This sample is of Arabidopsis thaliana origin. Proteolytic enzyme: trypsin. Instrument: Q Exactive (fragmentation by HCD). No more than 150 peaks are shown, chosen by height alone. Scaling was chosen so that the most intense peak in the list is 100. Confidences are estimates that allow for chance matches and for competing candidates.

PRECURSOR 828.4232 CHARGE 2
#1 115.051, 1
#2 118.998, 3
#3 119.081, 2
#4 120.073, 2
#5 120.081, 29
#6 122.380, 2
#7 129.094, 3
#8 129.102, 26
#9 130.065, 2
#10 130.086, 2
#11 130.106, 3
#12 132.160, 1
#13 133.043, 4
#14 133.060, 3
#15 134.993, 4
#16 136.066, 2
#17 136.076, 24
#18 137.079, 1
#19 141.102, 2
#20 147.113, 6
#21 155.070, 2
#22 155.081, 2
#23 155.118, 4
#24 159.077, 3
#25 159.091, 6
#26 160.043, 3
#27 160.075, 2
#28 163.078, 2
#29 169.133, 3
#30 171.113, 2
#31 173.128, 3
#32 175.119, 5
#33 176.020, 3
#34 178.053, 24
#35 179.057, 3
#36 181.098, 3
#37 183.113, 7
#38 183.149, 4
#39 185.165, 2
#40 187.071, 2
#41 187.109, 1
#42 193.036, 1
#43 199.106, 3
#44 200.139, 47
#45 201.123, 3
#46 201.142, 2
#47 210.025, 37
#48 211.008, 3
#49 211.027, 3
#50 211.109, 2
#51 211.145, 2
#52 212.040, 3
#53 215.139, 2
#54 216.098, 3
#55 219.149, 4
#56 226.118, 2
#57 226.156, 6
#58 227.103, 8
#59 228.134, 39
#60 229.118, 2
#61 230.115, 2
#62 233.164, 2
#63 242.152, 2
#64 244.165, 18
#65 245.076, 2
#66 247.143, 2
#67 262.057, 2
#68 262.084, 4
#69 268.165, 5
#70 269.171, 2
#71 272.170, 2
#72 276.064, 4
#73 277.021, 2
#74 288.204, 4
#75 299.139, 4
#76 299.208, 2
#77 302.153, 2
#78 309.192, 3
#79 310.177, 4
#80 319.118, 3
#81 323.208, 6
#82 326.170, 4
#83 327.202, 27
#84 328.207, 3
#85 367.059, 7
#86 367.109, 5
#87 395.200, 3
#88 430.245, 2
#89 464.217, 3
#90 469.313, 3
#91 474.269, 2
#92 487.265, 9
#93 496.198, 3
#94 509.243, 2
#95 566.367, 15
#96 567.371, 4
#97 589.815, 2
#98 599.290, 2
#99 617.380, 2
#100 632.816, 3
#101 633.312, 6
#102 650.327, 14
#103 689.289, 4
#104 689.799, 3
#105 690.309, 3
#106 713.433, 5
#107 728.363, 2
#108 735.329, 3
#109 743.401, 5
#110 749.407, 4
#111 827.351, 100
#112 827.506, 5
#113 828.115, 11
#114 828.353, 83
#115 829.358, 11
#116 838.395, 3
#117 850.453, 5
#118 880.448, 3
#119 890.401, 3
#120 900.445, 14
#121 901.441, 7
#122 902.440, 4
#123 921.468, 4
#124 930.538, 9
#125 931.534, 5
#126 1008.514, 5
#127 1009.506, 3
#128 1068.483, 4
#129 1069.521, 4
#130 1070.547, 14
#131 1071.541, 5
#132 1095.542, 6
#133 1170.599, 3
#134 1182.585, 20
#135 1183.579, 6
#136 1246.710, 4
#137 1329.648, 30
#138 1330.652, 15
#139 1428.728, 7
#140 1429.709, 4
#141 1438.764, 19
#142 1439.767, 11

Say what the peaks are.
147.113 [y1 +K] | 244.165 [y2 +P] | 430.245 [y3 +W] | 487.265 [y4 +G] | 650.327 [y5 +Y] | 749.407 [y6 +V] | 850.453 [y7 +T] | 921.468 [y8 +A] | 1008.514 [y9 +S] | 1095.542 [y10 +S] | 1182.585 [y11 +S] | 1329.648 [y12 +F] | 1428.728 [y13 +V] | 228.134 [b2 +NL] | 327.202 [b3 +V] | 474.269 [b4 +F] | 129.102 [y1-H2O] | 130.086 [y1-NH3] | 226.156 [y2-H2O] | 633.312 [y5-NH3] | 211.109 [b2-NH3] | 309.192 [b3-H2O] | 310.177 [b3-NH3] | 200.139 [a2] | 299.208 [a3] | 159.077 [internal-SA] | 173.128 [internal-TV-CO] | 183.113 [internal-TV-H2O] | 201.123 [internal-TV] | 219.149 [internal-VF-CO] | 247.143 [internal-VF] | 120.081 [immonium F] | 136.076 [immonium Y] | 159.091 [immonium W] | 130.106 [y1-H2O isotope] | 137.079 [immonium Y isotope] | 201.142 [a2 isotope] | 328.207 [b3 isotope] | 1183.579 [y11 isotope] | 1330.652 [y12 isotope]

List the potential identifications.
NLVFSSSATVYGWPK
Confidence in the match: 0.99
Could also be: none in contention

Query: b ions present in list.
b2, b3 and b4.

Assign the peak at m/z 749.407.
m/z 749.407 is y6: the last 6 residues (VYGWPK), charge 1+.